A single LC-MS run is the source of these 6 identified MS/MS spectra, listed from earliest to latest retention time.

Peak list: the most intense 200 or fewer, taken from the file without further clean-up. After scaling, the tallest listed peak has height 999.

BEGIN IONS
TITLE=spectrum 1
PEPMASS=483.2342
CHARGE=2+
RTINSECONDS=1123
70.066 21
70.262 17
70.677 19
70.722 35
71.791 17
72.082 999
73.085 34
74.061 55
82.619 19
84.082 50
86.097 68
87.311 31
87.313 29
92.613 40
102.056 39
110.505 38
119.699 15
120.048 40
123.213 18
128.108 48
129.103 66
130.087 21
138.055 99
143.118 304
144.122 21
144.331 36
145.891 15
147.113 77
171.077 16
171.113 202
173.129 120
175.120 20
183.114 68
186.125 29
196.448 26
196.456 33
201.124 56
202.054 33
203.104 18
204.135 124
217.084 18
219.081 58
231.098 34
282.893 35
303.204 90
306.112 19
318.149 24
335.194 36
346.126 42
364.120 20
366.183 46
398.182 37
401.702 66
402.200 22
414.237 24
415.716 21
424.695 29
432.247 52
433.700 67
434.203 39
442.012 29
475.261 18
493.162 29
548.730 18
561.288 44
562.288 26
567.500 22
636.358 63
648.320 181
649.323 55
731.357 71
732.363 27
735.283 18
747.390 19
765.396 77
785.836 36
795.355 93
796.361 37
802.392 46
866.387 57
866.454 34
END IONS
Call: VAM[+15.9949]SEEVGK
Confidence: 99%
Calculated mass: 964.4535 Da
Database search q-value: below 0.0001
From protein: Pyridoxal phosphate homeostasis protein (PLPBP, A0A671TTM1)
Neutral mass: 964.454 Da
Peak identities:
72.082: immonium V
73.085: immonium V iso1
84.082: immonium K-NH3
102.056: immonium E
129.103: y1-H2O
130.087: y1-NH3
143.118: a2
144.122: a2 iso1
147.113: y1
171.113: b2
186.125: y2-H2O
204.135: y2
217.084: int SE
219.081: int AM[+15.9949]
303.204: y3
306.112: int AM[+15.9949]S
318.149: b3
346.126: int SEE
364.120: int M[+15.9949]SE
366.183: y7-CH4SO++
398.182: y7++
401.702: y8-CH4SO++
402.200: y8-CH4SO++ iso1
414.237: y4-H2O
424.695: y8-H2O++
432.247: y4
433.700: y8++
434.203: y8++ iso1
493.162: int M[+15.9949]SEE
561.288: y5
562.288: y5 iso1
648.320: y6
649.323: y6 iso1
731.357: y7-CH4SO
732.363: y7-CH4SO iso1
795.355: y7
796.361: y7 iso1
802.392: y8-CH4SO
866.387: y8

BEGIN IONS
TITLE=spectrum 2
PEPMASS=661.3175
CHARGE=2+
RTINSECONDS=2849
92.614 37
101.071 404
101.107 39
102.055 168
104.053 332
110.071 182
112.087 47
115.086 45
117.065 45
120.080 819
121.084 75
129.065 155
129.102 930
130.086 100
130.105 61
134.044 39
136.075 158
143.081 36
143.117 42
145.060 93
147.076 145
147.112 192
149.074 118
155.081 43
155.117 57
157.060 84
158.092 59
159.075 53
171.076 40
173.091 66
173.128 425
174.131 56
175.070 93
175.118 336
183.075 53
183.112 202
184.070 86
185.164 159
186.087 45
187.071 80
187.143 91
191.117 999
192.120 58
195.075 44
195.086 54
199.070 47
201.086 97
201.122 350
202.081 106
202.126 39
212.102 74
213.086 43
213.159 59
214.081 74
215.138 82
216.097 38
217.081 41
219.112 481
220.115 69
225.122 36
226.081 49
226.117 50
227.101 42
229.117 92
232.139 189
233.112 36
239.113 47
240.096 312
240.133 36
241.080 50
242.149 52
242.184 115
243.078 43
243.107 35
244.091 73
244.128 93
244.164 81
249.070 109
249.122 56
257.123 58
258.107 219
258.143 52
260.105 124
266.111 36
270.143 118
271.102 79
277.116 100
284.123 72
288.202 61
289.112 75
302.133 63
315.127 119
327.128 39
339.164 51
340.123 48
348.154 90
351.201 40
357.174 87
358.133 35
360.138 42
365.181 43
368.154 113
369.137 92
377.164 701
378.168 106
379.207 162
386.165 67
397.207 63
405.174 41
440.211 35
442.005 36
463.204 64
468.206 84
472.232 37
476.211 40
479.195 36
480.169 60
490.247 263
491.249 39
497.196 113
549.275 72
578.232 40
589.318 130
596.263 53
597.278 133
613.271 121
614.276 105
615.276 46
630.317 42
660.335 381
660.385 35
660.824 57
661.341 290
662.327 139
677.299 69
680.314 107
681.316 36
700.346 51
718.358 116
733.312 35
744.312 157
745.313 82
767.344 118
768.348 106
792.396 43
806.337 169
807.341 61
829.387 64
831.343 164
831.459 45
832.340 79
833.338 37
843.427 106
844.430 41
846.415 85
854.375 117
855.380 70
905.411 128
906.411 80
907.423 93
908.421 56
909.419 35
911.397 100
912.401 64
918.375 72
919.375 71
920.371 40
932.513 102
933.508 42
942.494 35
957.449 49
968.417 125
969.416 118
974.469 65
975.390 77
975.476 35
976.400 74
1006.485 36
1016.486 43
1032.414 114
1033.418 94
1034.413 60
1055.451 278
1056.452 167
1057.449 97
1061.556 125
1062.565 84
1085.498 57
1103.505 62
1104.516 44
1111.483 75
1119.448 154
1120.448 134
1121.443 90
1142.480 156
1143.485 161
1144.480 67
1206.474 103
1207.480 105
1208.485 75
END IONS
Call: AFEQQEVIKDD
Confidence: 99%
Calculated mass: 1320.6198 Da
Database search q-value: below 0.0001
Neutral mass: 1320.620 Da
Peak identities:
101.071: immonium Q
101.107: immonium K
102.055: immonium E
120.080: immonium F
121.084: immonium F iso1
134.044: y1
191.117: a2
192.120: a2 iso1
219.112: b2
220.115: b2 iso1
249.070: y2
339.164: int QEV-H2O
348.154: b3
357.174: int QEV
360.138: y3-NH3
368.154: int EQQ-H2O
377.164: y3
378.168: y3 iso1
386.165: int EQQ
405.174: int FEQ
476.211: b4
490.247: y4
491.249: y4 iso1
589.318: y5
700.346: y6-H2O
718.358: y6
733.312: b6
829.387: y7-NH3
846.415: y7
957.449: y8-NH3
974.469: y8
975.476: y8 iso1
1085.498: y9-H2O
1103.505: y9
1104.516: y9 iso1
Likely co-fragmented peptide: ISSGGSSM[+15.9949]SMFGR (2+, m/z 660.29): y1 175.118, b2 201.122, y2 232.139, y3 379.207, y5 597.278, y6 744.312, y7 831.343, y8 918.375, y9 975.390, y10 1032.414, y11 1119.448, y12 1206.474

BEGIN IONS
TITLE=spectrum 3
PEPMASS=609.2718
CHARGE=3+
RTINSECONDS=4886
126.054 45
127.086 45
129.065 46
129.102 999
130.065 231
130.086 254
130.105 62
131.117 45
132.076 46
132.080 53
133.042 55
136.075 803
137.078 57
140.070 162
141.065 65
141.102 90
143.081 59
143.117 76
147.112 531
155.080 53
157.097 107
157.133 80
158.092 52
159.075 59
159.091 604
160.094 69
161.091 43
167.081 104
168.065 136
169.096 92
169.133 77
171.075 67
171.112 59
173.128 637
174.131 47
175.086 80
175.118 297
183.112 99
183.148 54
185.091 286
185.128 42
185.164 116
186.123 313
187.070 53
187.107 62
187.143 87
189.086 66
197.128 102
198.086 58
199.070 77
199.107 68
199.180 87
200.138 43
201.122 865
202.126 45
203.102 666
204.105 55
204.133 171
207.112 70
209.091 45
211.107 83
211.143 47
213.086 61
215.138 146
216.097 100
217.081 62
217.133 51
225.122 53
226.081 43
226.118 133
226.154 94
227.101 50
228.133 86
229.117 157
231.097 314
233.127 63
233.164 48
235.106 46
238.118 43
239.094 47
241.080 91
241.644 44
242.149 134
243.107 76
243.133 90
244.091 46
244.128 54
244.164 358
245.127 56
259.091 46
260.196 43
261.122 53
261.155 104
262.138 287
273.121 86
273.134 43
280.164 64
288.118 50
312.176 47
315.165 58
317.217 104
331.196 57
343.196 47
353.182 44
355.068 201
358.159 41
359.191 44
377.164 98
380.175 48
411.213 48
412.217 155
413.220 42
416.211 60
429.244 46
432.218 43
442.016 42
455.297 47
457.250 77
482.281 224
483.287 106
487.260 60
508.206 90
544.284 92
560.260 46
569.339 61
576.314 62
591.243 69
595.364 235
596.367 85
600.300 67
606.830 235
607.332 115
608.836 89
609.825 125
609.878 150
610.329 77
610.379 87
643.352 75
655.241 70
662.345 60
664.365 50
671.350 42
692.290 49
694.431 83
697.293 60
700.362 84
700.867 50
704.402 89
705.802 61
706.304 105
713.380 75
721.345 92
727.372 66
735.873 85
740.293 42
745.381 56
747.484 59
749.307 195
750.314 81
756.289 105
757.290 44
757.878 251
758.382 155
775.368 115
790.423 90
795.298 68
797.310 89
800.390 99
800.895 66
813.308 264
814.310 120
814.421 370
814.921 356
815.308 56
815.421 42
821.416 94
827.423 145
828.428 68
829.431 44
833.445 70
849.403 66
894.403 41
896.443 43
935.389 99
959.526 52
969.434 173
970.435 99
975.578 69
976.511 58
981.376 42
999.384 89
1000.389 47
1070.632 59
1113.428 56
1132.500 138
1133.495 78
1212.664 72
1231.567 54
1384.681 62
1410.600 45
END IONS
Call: TEGKPSINWGTM[+15.9949]MDDK
Confidence: 90%
Not ruled out: TEGKPSINWGTMM[+15.9949]DDK (prob. 10%)
Calculated mass: 1824.8022 Da
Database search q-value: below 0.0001
From protein: Periplakin (PPL, A0A671V0I1)
Neutral mass: 1824.794 Da
Peak identities for the first candidate:
129.102: y1-H2O
130.086: y1-NH3
130.105: y1-H2O iso1
147.112: y1
159.091: immonium W
160.094: immonium W iso1
189.086: y3++
203.102: a2
204.105: a2 iso1
213.086: b2-H2O
231.097: b2
244.128: y2-H2O
262.138: y2
288.118: b3
315.165: int EGK
377.164: y3
412.217: int EGKP
413.220: int EGKP iso1
416.211: b4
508.206: y4
591.243: y5-CH4SO
600.300: b6
655.241: y5
692.290: y6-CH4SO
697.293: y12-NH3++
705.802: y12++
706.304: y12++ iso1
713.380: b7
749.307: y7-CH4SO
750.314: y7-CH4SO iso1
756.289: y6
757.290: y6 iso1
795.298: y7-H2O
813.308: y7
814.310: y7 iso1
815.308: y7 iso2
827.423: b8
828.428: b8 iso1
829.431: b8 iso2
935.389: y8-CH4SO
981.376: y8-H2O
999.384: y8
1000.389: y8 iso1
1113.428: y9
1410.600: y12

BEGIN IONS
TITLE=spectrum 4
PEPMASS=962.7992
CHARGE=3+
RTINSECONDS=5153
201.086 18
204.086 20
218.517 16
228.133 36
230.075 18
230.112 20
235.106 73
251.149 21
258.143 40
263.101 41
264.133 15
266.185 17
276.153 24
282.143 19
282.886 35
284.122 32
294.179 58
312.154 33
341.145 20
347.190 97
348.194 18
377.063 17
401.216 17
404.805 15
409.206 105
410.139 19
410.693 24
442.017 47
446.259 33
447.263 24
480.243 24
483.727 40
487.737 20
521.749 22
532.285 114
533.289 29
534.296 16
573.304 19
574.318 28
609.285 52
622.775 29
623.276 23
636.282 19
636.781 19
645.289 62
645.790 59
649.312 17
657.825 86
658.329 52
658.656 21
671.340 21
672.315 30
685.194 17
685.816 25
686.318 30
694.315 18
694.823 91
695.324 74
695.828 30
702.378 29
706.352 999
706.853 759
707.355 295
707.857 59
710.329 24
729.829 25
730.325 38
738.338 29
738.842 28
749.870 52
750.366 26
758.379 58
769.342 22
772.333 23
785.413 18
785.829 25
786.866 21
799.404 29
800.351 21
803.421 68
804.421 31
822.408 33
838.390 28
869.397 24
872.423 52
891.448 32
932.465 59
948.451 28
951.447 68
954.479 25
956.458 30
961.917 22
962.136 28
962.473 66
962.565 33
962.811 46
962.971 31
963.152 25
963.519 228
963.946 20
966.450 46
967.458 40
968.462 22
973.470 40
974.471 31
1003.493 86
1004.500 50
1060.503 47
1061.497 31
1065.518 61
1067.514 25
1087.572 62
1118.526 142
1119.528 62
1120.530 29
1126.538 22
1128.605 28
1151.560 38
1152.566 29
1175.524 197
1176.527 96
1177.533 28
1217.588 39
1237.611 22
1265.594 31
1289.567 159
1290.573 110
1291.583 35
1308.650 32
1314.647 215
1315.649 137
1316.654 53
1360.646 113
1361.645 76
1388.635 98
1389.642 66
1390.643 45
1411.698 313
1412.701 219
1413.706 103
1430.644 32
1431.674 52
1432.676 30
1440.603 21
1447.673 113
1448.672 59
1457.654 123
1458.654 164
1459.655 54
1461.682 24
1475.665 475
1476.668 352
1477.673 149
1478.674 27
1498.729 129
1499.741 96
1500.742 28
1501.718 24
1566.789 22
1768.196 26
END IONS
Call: DFLRPENTSDNVSPPVDAETQQVAEK
Confidence: 99%
Calculated mass: 2885.3679 Da
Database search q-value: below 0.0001
From protein: SURP and G-patch domain containing 1 (SUGP1, A0A671WWN5)
Neutral mass: 2885.376 Da
Peak identities:
201.086: int AE
228.133: int QV
230.075: int DN
230.112: int TQ
235.106: a2
258.143: y2-H2O
263.101: b2
264.133: int SPP-H2O
276.153: y2
282.143: int SPP
294.179: int PPV
312.154: int PVD
341.145: int PEN
347.190: y3
348.194: y3 iso1
409.206: int PPVD
446.259: y4
480.243: int PPVDA
521.749: b9-H2O++
532.285: b4
533.289: b4 iso1
534.296: b4 iso2
574.318: y5
609.285: int PPVDAE
636.282: b11-H2O++
636.781: b11-NH3++
645.289: b11++
645.790: b11++ iso1
649.312: y12-NH3++
657.825: y12++
658.329: y12++ iso1
685.816: b12-H2O++
686.318: b12-H2O++ iso1
694.823: b12++
695.324: b12++ iso1
695.828: b12++ iso2
702.378: y6
706.352: y13++
706.853: y13++ iso1
707.355: y13++ iso2
707.857: y13++ iso3
729.829: b13-NH3++
730.325: b13-NH3++ iso1
738.338: b13++
738.842: b13++ iso1
749.870: y14++
750.366: y14++ iso1
758.379: b6
785.413: y7-H2O
786.866: b14++
799.404: y15++
803.421: y7
804.421: y7 iso1
872.423: b7
932.465: y8
948.451: y18-H2O++
973.470: b8
974.471: b8 iso1
1003.493: y9
1004.500: y9 iso1
1060.503: b9
1061.497: b9 iso1
1118.526: y10
1119.528: y10 iso1
1120.530: y10 iso2
1175.524: b10
1176.527: b10 iso1
1177.533: b10 iso2
1217.588: y11
1289.567: b11
1290.573: b11 iso1
1291.583: b11 iso2
1314.647: y12
1315.649: y12 iso1
1316.654: y12 iso2
1360.646: a12
1361.645: a12 iso1
1388.635: b12
1389.642: b12 iso1
1390.643: b12 iso2
1411.698: y13
1412.701: y13 iso1
1413.706: y13 iso2
1447.673: a13
1448.672: a13 iso1
1457.654: b13-H2O
1458.654: b13-NH3
1459.655: b13-NH3 iso1
1475.665: b13
1476.668: b13 iso1
1477.673: b13 iso2
1478.674: b13 iso3
1498.729: y14
1499.741: y14 iso1
1500.742: y14 iso2

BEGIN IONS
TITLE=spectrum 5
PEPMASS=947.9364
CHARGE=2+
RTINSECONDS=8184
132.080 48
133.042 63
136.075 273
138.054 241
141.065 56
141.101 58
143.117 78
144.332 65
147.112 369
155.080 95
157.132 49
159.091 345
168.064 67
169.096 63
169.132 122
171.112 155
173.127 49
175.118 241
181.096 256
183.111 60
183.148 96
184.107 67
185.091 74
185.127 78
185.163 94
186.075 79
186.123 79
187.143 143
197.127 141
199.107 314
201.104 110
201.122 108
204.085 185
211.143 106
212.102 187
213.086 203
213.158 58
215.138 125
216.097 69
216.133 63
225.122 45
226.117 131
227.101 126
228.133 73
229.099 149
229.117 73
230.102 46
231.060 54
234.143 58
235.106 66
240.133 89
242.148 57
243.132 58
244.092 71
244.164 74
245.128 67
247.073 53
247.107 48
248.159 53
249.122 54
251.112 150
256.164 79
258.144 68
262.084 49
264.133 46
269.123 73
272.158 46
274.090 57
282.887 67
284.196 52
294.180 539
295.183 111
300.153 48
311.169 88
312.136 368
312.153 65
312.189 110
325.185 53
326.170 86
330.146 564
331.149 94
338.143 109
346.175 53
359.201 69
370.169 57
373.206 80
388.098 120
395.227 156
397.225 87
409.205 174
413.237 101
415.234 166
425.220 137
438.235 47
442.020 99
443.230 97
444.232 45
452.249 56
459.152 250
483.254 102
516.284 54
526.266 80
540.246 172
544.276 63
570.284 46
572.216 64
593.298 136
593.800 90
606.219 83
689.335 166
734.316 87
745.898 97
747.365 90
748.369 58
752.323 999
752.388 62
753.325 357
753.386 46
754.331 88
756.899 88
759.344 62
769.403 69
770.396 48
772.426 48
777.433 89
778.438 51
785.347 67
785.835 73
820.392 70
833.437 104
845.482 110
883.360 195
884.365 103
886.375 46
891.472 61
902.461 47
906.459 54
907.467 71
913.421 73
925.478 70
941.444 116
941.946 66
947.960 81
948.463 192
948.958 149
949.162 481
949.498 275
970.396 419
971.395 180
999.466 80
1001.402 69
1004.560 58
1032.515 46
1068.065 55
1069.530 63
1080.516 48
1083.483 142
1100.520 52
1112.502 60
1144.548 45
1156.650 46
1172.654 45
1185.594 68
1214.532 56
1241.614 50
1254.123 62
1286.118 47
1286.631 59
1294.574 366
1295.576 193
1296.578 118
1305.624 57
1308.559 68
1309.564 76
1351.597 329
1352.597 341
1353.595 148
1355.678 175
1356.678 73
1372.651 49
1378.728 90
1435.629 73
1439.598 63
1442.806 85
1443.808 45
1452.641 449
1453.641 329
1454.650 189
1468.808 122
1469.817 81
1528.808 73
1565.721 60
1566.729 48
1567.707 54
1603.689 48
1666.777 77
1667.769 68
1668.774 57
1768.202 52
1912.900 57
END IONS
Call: MPTITGPNISMPDMDFK
Confidence: 99%
Calculated mass: 1893.8675 Da
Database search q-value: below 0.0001
From protein: AHNAK nucleoprotein (AHNAK, A0A671VWS5)
Neutral mass: 1893.858 Da
Peak identities:
147.112: y1
201.104: a2
229.099: b2
230.102: b2 iso1
269.123: int GPN
272.158: int ITG
294.180: y2
295.183: y2 iso1
312.136: b3-H2O
312.189: int PTI
325.185: int PNI
330.146: b3
331.149: b3 iso1
370.169: int TGPN
373.206: int TITG
409.205: y3
413.237: int PTIT
415.234: a4
425.220: b4-H2O
443.230: b4
444.232: b4 iso1
459.152: int PDMD
516.284: a5
526.266: b5-H2O
540.246: y4
544.276: b5
606.219: int PDMDF
734.316: y6-H2O
752.323: y6
753.325: y6 iso1
754.331: y6 iso2
883.360: y7
884.365: y7 iso1
907.467: b9-H2O
925.478: b9
970.396: y8
971.395: y8 iso1
1083.483: y9
1294.574: y11
1295.576: y11 iso1
1296.578: y11 iso2
1351.597: y12
1352.597: y12 iso1
1353.595: y12 iso2
1452.641: y13
1453.641: y13 iso1
1454.650: y13 iso2
1565.721: y14
1566.729: y14 iso1
1666.777: y15
1667.769: y15 iso1
1668.774: y15 iso2

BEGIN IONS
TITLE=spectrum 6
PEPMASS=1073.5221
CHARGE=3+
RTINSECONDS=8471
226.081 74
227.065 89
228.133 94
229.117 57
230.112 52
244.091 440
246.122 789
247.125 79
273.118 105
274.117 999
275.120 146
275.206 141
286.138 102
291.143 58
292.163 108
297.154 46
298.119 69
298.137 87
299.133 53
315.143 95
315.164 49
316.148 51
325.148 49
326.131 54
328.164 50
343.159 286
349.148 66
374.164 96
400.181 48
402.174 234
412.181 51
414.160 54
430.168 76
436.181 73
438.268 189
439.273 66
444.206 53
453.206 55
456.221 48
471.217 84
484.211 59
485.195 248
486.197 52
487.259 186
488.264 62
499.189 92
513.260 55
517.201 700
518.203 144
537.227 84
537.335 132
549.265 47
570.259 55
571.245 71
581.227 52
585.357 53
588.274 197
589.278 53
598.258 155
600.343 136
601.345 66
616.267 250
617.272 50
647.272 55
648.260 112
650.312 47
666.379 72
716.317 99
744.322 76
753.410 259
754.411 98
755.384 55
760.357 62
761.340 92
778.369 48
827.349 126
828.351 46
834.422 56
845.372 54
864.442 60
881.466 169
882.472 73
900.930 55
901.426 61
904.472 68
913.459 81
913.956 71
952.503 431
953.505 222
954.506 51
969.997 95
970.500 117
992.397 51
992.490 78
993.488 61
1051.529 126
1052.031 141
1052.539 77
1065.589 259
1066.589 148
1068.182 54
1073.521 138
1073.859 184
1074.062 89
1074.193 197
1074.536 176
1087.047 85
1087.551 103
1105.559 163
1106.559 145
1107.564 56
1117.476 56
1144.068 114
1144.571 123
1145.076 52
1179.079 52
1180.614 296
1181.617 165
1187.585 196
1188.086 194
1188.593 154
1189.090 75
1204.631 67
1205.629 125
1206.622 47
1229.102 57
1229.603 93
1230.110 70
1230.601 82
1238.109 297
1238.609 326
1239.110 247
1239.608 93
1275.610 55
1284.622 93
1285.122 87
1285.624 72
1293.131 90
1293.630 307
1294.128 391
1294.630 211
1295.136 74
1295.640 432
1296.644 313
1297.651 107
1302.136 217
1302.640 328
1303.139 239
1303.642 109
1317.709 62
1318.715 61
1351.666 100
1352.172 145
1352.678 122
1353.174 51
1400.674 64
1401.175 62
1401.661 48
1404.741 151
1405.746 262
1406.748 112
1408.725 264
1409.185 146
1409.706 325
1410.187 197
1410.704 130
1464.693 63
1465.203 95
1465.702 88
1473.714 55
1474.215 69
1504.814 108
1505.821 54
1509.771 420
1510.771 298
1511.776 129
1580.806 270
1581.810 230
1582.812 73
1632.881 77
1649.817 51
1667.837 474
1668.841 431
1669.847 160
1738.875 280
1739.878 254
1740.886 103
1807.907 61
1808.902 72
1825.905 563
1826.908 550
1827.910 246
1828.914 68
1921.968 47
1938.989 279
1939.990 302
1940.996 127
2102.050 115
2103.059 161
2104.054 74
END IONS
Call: SWQDVQTSNAYLSASATLDDIAQSEVYKK
Confidence: 99%
Calculated mass: 3217.5415 Da
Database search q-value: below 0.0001
From protein: Tpd52 like 2b (TPD52L2, A0A671Z1E7)
Neutral mass: 3217.544 Da
Peak identities:
228.133: int VQ
229.117: int LD
230.112: int QT
244.091: int QD
246.122: a2
247.125: a2 iso1
273.118: int SNA
274.117: b2
275.120: b2 iso1
275.206: y2
292.163: int YK
298.137: int SEV-H2O
315.143: int WQ
316.148: int SEV
343.159: int QDV
349.148: int NAY
374.164: int TSNA
402.174: b3
430.168: int WQD
436.181: int SNAY
438.268: y3
439.273: y3 iso1
444.206: int DVQT
471.217: int QDVQ
499.189: b4-H2O
517.201: b4
518.203: b4 iso1
537.335: y4
588.274: a5
589.278: a5 iso1
598.258: b5-H2O
616.267: b5
617.272: b5 iso1
666.379: y5
744.322: b6
753.410: y6
754.411: y6 iso1
755.384: y13++
834.422: y15++
845.372: b7
864.442: y7-NH3
881.466: y7
882.472: y7 iso1
913.459: y17++
913.956: y17++ iso1
952.503: y8
953.505: y8 iso1
954.506: y8 iso2
969.997: y18++
970.500: y18++ iso1
1051.529: y19++
1052.031: y19++ iso1
1052.539: y19++ iso2
1065.589: y9
1066.589: y9 iso1
1073.521: p+++
1073.859: p+++ iso1
1074.193: p+++ iso2
1074.536: p+++ iso3
1087.047: y20++
1087.551: y20++ iso1
1117.476: b10
1144.068: y21++
1144.571: y21++ iso1
1145.076: y21++ iso2
1179.079: y22-NH3++
1180.614: y10
1181.617: y10 iso1
1187.585: y22++
1188.086: y22++ iso1
1188.593: y22++ iso2
1189.090: y22++ iso3
1229.102: y23-H2O++
1229.603: y23-H2O++ iso1
1230.110: y23-H2O++ iso2
1238.109: y23++
1238.609: y23++ iso1
1239.110: y23++ iso2
1239.608: y23++ iso3
1293.131: y24-H2O++
1293.630: y24-NH3++
1294.128: y24-NH3++ iso1
1294.630: y24-NH3++ iso2
1295.136: y24-NH3++ iso3
1295.640: y11
1296.644: y11 iso1
1297.651: y11 iso2
1302.136: y24++
1302.640: y24++ iso1
1303.139: y24++ iso2
1303.642: y24++ iso3
1351.666: y25++
1352.172: y25++ iso1
1352.678: y25++ iso2
1353.174: y25++ iso3
1400.674: y26-NH3++
1401.175: y26-NH3++ iso1
1408.725: y12
1409.185: y26++
1464.693: y27-NH3++
1465.203: y27-NH3++ iso1
1465.702: y27-NH3++ iso2
1509.771: y13
1510.771: y13 iso1
1511.776: y13 iso2
1580.806: y14
1581.810: y14 iso1
1582.812: y14 iso2
1649.817: y15-H2O
1667.837: y15
1668.841: y15 iso1
1669.847: y15 iso2
1738.875: y16
1739.878: y16 iso1
1740.886: y16 iso2
1807.907: y17-H2O
1808.902: y17-H2O iso1
1825.905: y17
1826.908: y17 iso1
1827.910: y17 iso2
1828.914: y17 iso3
1921.968: y18-NH3
1938.989: y18
1939.990: y18 iso1
1940.996: y18 iso2
2102.050: y19
2103.059: y19 iso1
2104.054: y19 iso2

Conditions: Sample from Sparus aurata. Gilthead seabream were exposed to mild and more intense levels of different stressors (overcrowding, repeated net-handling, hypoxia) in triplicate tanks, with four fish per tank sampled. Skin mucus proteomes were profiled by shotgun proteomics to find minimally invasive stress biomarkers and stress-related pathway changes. Conditions of this sample: material: skin mucus; treatment: hypoxia. The proteins were cleaved with trypsin. The mass spectrometer was Q Exactive.